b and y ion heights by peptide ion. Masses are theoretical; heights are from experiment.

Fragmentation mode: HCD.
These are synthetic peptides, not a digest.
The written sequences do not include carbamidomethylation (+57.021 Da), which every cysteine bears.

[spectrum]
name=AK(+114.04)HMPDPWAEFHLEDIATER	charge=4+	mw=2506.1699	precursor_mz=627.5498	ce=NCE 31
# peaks
#1 175.119 800 [y1]
#2 314.182 200 [b2]
#3 340.171 300 [b5^2]
#4 397.684 3300 [b6^2]
#5 405.209 900 [y3]
#6 446.211 800 [b7^2]
#7 451.241 1500 [b3]
#8 476.246 1899 [y4]
#9 521.238 200 [b12^3]
#10 539.250 1400 [b8^2]
#11 542.275 1899 [y9^2]
#12 571.946 6899 [y14^3]
#13 574.769 600 [b9^2]
#14 582.282 2500 [b4]
#15 589.330 1800 [y5]
#16 615.809 1999 [y10^2]
#17 639.290 300 [b10^2]
#18 640.290 400 [b15^3]
#19 680.331 1999 [y11^2]
#20 704.357 1800 [y6]
#21 715.849 9999 [y12^2]
#22 732.006 200 [y18^3]
#23 794.361 3300 [b6]
#24 808.889 4299 [y13^2]
#25 833.400 3200 [y7]
#26 857.415 8300 [y14^2]
#27 891.414 400 [b7]
#28 914.929 600 [y15^2]
#29 946.484 2900 [y8]
#30 959.931 500 [b15^2]
#31 963.455 1000 [y16^2]
#32 1016.473 200 [b16^2]
#33 1083.543 1400 [y9]
#34 1230.611 700 [y10]

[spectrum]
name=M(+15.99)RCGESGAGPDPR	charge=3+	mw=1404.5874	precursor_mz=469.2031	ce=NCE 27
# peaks
#1 175.119 300 [y1]
#2 242.629 2199 [y4^2]
#3 271.140 1800 [y5^2]
#4 272.172 9999 [y2]
#5 306.659 400 [y6^2]
#6 325.623 600 [b5^2]
#7 369.139 400 [b6^2]
#8 378.685 200 [y8^2]
#9 387.199 300 [y3]
#10 397.650 1000 [b7^2]
#11 433.168 800 [b8^2]
#12 461.679 400 [b9^2]
#13 464.174 100 [b3]
#14 484.251 1400 [y4]
#15 521.196 300 [b4]
#16 541.273 2800 [y5]
#17 612.310 900 [y6]
#18 650.238 1300 [b5]
#19 669.331 800 [y7]
#20 737.271 600 [b6]
#21 756.363 600 [y8]
#22 794.292 1700 [b7]
#23 865.329 1100 [b8]
#24 922.351 700 [b9]

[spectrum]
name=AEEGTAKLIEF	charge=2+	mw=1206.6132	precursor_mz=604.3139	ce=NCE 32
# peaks
#1 166.086 9765 [y1]
#2 201.087 9999 [b2]
#3 295.129 1294 [y2]
#4 330.130 823 [b3]
#5 387.151 235 [b4]
#6 488.199 588 [b5]
#7 521.297 118 [y4]
#8 559.236 941 [b6]
#9 649.392 1765 [y5]
#10 687.331 1059 [b7]
#11 720.429 1529 [y6]
#12 800.415 5410 [b8]
#13 821.477 823 [y7]
#14 878.498 2470 [y8]
#15 913.499 2824 [b9]
#16 1007.541 2470 [y9]
#17 1042.542 1294 [b10]

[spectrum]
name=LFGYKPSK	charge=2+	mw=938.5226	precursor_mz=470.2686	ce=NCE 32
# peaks
#1 147.113 600 [y1]
#2 234.145 500 [y2]
#3 261.160 1500 [b2]
#4 318.181 500 [b3]
#5 331.198 7900 [y3]
#6 340.192 700 [y6^2]
#7 413.727 3899 [y7^2]
#8 459.293 1400 [y4]
#9 622.356 700 [y5]
#10 679.377 9999 [y6]
#11 826.446 4099 [y7]